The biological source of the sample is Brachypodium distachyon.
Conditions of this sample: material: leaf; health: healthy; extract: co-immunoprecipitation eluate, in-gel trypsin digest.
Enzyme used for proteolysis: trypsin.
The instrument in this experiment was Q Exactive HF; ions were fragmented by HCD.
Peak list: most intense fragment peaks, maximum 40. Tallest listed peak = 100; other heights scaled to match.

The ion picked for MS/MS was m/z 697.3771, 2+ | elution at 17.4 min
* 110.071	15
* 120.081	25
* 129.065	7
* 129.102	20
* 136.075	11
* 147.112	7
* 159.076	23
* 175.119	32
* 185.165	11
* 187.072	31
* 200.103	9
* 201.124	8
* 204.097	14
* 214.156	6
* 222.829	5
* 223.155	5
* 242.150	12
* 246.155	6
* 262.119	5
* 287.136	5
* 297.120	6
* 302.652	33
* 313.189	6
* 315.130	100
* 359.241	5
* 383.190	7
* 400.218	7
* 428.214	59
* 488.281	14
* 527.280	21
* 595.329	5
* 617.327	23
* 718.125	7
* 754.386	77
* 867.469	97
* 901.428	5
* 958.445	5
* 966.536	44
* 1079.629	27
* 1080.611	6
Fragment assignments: 110.071 Imm-H | 159.076 a2 | 175.119 y1 | 187.072 b2 | 200.103 AQ internal | 214.156 QL-CO internal | 242.150 QL internal | 246.155 y2 | 287.136 a3 | 297.120 b3-H2O | 313.189 AQL internal | 315.130 b3 | 359.241 y3 | 400.218 a4 | 428.214 b4 | 488.281 y4 | 527.280 b5 | 617.327 y5 | 754.386 y6 | 867.469 y7 | 966.536 y8 | 1079.629 y9
Suggested sequence: DAQLVIHEELAR
ID confidence: 99%
Not ruled out: nothing close
Molecular formula: C60H100N18O20; Theoretical neutral mass: 1392.7361 Da; Error: +2.5 ppm; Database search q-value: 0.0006; From protein: HTH La-type RNA-binding domain-containing protein (LOC100831659, I1I957); Position in protein: 88-99